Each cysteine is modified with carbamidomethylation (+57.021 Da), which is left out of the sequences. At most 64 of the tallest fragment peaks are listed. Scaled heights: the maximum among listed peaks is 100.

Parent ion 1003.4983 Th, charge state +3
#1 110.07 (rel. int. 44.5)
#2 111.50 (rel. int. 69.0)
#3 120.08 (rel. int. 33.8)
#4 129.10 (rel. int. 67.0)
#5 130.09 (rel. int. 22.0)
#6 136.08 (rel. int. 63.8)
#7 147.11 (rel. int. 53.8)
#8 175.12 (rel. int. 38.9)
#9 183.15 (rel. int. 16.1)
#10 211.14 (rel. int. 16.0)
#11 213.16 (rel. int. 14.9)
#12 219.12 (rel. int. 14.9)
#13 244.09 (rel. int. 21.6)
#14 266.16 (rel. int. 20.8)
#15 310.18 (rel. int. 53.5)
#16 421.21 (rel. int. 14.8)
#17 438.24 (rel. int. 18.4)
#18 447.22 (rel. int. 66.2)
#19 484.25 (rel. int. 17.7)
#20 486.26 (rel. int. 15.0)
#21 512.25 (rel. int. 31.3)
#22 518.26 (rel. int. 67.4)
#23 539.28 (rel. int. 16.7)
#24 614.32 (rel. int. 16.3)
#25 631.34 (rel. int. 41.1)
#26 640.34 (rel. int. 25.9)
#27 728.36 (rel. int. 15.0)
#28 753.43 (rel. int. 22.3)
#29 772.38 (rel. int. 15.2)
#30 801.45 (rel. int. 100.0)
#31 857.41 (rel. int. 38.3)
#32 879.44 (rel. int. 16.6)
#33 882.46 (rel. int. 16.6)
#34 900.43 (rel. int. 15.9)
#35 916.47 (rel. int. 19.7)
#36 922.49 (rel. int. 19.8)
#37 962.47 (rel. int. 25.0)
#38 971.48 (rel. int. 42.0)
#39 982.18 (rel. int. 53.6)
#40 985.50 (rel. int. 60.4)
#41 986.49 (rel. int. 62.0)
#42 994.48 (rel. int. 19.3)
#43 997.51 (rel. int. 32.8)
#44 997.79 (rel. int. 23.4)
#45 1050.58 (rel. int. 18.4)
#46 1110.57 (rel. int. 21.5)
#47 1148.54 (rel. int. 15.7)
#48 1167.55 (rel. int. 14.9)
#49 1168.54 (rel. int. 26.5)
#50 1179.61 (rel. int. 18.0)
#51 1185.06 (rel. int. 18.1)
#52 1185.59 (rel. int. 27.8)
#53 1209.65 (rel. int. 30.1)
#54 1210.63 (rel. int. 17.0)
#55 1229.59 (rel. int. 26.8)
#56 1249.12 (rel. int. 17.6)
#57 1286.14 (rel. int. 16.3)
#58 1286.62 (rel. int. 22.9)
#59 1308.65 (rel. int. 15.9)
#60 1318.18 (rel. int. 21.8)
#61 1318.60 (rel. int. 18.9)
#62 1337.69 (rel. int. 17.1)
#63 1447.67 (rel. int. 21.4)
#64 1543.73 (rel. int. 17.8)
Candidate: SSSIHKLEDLVQESM[Oxidation]EEKEELLQYK - 0.99
Molecular formula: C129H210N32O48S | Theoretical neutral mass: 3007.4696 Da | Bond coverage: 18 of 24 | Protein: Dystonin (DST, Q03001) | Protein positions: 837-861 | Neutral mass: 3007.473 Da | Order not shown by the fragments: I4-H5, E13-S14, E19-L21
Matched peaks:
#1 110.07 (rel. int. 44.5) [H immonium]
#2 111.50 (rel. int. 69.0) [?]
#3 120.08 (rel. int. 33.8) [?]
#4 129.10 (rel. int. 67.0) [y1-H2O]
#5 130.09 (rel. int. 22.0) [y1-NH3]
#6 136.08 (rel. int. 63.8) [Y immonium]
#7 147.11 (rel. int. 53.8) [y1]
#8 175.12 (rel. int. 38.9) [?]
#9 183.15 (rel. int. 16.1) [?]
#10 211.14 (rel. int. 16.0) [?]
#11 213.16 (rel. int. 14.9) [?]
#12 219.12 (rel. int. 14.9) [?]
#13 244.09 (rel. int. 21.6) [b3-H2O]
#14 266.16 (rel. int. 20.8) [?]
#15 310.18 (rel. int. 53.5) [y2]
#16 421.21 (rel. int. 14.8) [y3-NH3]
#17 438.24 (rel. int. 18.4) [y3]
#18 447.22 (rel. int. 66.2) [?]
#19 484.25 (rel. int. 17.7) [a5]
#20 486.26 (rel. int. 15.0) [int KLED]
#21 512.25 (rel. int. 31.3) [b5]
#22 518.26 (rel. int. 67.4) [?]
#23 539.28 (rel. int. 16.7) [?]
#24 614.32 (rel. int. 16.3) [?]
#25 631.34 (rel. int. 41.1) [?]
#26 640.34 (rel. int. 25.9) [b6]
#27 728.36 (rel. int. 15.0) [y11^2+]
#28 753.43 (rel. int. 22.3) [b7]
#29 772.38 (rel. int. 15.2) [?]
#30 801.45 (rel. int. 100.0) [?]
#31 857.41 (rel. int. 38.3) [?]
#32 879.44 (rel. int. 16.6) [?]
#33 882.46 (rel. int. 16.6) [b8]
#34 900.43 (rel. int. 15.9) [y14^2+]
#35 916.47 (rel. int. 19.7) [y22^3+]
#36 922.49 (rel. int. 19.8) [y7]
#37 962.47 (rel. int. 25.0) [?]
#38 971.48 (rel. int. 42.0) [?]
#39 982.18 (rel. int. 53.6) [?]
#40 985.50 (rel. int. 60.4) [?]
#41 986.49 (rel. int. 62.0) [?]
#42 994.48 (rel. int. 19.3) [?]
#43 997.51 (rel. int. 32.8) [b9]
#44 997.79 (rel. int. 23.4) [?]
#45 1050.58 (rel. int. 18.4) [y8]
#46 1110.57 (rel. int. 21.5) [b10]
#47 1148.54 (rel. int. 15.7) [?]
#48 1167.55 (rel. int. 14.9) [?]
#49 1168.54 (rel. int. 26.5) [?]
#50 1179.61 (rel. int. 18.0) [y9]
#51 1185.06 (rel. int. 18.1) [y19^2+]
#52 1185.59 (rel. int. 27.8) [?]
#53 1209.65 (rel. int. 30.1) [b11]
#54 1210.63 (rel. int. 17.0) [?]
#55 1229.59 (rel. int. 26.8) [b21^2+]
#56 1249.12 (rel. int. 17.6) [y20^2+]
#57 1286.14 (rel. int. 16.3) [b22^2+]
#58 1286.62 (rel. int. 22.9) [?]
#59 1308.65 (rel. int. 15.9) [y10]
#60 1318.18 (rel. int. 21.8) [?]
#61 1318.60 (rel. int. 18.9) [?]
#62 1337.69 (rel. int. 17.1) [b12]
#63 1447.67 (rel. int. 21.4) [?]
#64 1543.73 (rel. int. 17.8) [?]

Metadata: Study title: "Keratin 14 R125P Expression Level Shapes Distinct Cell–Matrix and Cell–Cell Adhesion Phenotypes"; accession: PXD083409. Origin (species): Homo sapiens. Recorded for this sample: material: integrin adhesion complexes from keratinocytes; time: 72 h culture; extract: DTBP-crosslinked integrin adhesion complex isolation, in-gel trypsin digestion. The peptides result from digestion with trypsin. What were the spectra measured on? Q Exactive HF.